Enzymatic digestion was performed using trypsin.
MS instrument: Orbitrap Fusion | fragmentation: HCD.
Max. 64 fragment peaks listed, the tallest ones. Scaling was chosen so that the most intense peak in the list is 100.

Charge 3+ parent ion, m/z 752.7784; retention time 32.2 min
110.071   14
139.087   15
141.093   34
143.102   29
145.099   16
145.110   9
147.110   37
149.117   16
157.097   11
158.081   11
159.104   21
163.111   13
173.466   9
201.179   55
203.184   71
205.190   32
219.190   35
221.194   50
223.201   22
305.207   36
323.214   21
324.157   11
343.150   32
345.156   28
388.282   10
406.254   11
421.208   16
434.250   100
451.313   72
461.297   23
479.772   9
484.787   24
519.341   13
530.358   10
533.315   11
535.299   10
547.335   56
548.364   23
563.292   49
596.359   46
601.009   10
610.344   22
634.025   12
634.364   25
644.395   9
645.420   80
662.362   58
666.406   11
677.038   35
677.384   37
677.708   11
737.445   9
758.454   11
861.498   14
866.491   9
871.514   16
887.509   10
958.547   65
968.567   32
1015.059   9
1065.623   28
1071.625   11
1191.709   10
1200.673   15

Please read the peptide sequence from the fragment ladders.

The precursor ion (m/z 752.7784, charge 3+) has a neutral mass of 2255.313 Da.

y ladder as read from the C-terminus, with water plus a proton (19.018) as the base:
y1 451.313: +432.295 = K(+304.21)
y2 548.364: +97.051 = P
y3 645.420: +97.056 = P
y5 871.514: +226.094 = a gap consistent with E + P
y6 968.567: +97.053 = P
y7 1065.623: +97.056 = P
Final y -> MH+: 1190.70 = residues left unassigned

Stepping through the b ions from the N-terminus, beginning from a proton (1.007):
b1 434.250: +433.243 = E with the terminal +304.21
b2 563.292: +129.042 = E
b3 662.362: +99.070 = V
b5 1191.709: +529.347 = a gap consistent with K(+304.21) + P

So far the sequence reads (itraq8)-EEV[529.347]PP[226.094]PPK(itraq8), with masses in place of the unread parts.

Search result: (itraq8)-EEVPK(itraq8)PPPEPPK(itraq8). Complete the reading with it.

529.347: PK(itraq8), 529.353 by calculation
226.094: PE, 226.095 by calculation
The peptide's calculated mass is 2255.329 Da.

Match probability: 99%
Fragment assignments: 323.21 is y_3²⁺; 406.25 is a_1; 421.21 is int PPPE; 434.25 is b_1; 451.31 is y_1; 484.79 is y_6²⁺; 530.36 is y_2-H2O; 533.32 is y_7²⁺; 535.30 is a_2; 548.36 is y_2; 563.29 is b_2; 596.36 is b_5²⁺; 634.36 is a_3; 645.42 is y_3; 662.36 is b_3; 871.51 is y_5; 968.57 is y_6; 1065.62 is y_7; 1191.71 is b_5